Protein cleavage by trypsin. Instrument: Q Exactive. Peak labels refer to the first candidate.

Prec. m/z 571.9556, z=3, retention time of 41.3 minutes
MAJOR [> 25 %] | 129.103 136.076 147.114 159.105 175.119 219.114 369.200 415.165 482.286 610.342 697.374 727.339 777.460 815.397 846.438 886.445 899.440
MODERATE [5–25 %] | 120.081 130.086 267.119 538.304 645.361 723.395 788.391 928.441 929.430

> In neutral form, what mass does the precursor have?
Mass (neutral) 1712.845 Da, computed as (m/z − 1.00728) × 3.

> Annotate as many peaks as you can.
136.076 (immonium Y), 697.374 (y6), 175.119 (y1), 482.286 (y4), 886.445 (b8), 369.200 (y3), 610.342 (y5), 899.440 (y8), 815.397 (b7), 538.304 (b5)

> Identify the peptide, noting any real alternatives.
SVTHLYNAMSQIGHR (confident)

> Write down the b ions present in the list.
b5, b7 and b8.

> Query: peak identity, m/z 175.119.
The signal at m/z 175.119 is annotated y1: the last residue (R), charge 1+.

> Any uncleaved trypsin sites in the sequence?
No.